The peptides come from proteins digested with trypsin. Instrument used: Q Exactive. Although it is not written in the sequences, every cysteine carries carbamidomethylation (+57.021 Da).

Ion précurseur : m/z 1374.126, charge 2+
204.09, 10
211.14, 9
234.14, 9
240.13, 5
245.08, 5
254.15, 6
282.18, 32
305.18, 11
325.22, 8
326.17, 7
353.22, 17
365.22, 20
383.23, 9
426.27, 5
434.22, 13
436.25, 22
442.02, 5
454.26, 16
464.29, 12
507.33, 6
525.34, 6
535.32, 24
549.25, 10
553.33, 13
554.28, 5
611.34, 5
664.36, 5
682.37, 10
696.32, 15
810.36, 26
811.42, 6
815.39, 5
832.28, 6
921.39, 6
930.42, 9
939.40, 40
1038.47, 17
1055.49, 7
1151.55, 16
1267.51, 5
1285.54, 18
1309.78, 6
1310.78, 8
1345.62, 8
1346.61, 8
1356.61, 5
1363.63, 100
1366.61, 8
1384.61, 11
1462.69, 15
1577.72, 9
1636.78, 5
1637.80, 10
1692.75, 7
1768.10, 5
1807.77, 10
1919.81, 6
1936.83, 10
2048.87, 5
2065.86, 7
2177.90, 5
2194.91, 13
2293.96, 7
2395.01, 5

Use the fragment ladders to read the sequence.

Precursor m/z = 1374.126, charge = 2+, neutral mass = 2746.237 Da.

Reading from the C-terminal end, the y series starts at water plus a proton (19.018):
y2 234.14: +215.12 = a gap that could be K + S
y3 305.18: +71.04 = A
y4 434.22: +129.04 = E
y5 549.25: +115.03 = D
y6 696.32: +147.07 = F
y7 810.36: +114.04 = N
y8 939.40: +129.04 = E
y9 1038.47: +99.07 = V
y10 1151.55: +113.08 = L/I
y12 1363.63: +212.08 = a gap that could be D + P
y13 1462.69: +99.06 = V
y14 1577.72: +115.03 = D
y15 1692.75: +115.03 = D
y16 1807.77: +115.02 = D
y17 1936.83: +129.06 = E
y18 2065.86: +129.03 = E
y19 2194.91: +129.05 = E
y21 2395.01: +200.10 = a gap that could be L/I + S, or T + V
The gap from the last y ion to the whole peptide (MH+) is 352.23, which corresponds to residues left unassigned

b ions read from the N-terminal end; the starting point is a proton (1.007):
b 282.18: +281.17 = residues left unassigned
b 353.22: +71.04 = A
b 454.26: +101.04 = T
b 553.33: +99.07 = V
b 682.37: +129.04 = E
b 811.42: +129.05 = E
b 1055.49: +244.07 = a gap that could be D + E, or M(+15.99) + P
b 1285.54: +230.05 = tentatively D + D
b 1384.61: +99.07 = V

What the steps support is <gap 281.17>ATVEEEDDDV<gap 212.08>LVENFDEA<gap 215.12>; they leave the rest open. Read L as L or I.

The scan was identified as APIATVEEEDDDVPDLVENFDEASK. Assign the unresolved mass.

API accounts for the 281.17 gap (calc. 281.174).
PD accounts for the 212.08 gap (calc. 212.080).
SK accounts for the 215.12 gap (calc. 215.127).
The whole peptide comes to 2746.234 Da, against 2746.237 measured.

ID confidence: firm, 99%
Annotation:
234.14 → y2
305.18 → y3
434.22 → y4
549.25 → y5
696.32 → y6
810.36 → y7
939.40 → y8
1038.47 → y9
1151.55 → y10
1363.63 → y12
1462.69 → y13
1577.72 → y14
1692.75 → y15
1807.77 → y16
1936.83 → y17
2065.86 → y18
2194.91 → y19
2293.96 → y20
2395.01 → y21
282.18 → b3
353.22 → b4
454.26 → b5
553.33 → b6
682.37 → b7
811.42 → b8
1055.49 → b10
1285.54 → b12
1384.61 → b13
921.39 → y8-18
1345.62 → y12-18
1346.61 → y12-17
1919.81 → y17-17
436.25 → b5-18
535.32 → b6-18
664.36 → b7-18
1366.61 → b13-18
325.22 → a4
426.27 → a5
525.34 → a6
1356.61 → a13
211.14 → PI internal
245.08 → ED internal
326.17 → PDL internal
383.23 → PIAT internal
554.28 → PDLVE internal
611.34 → PIATVE internal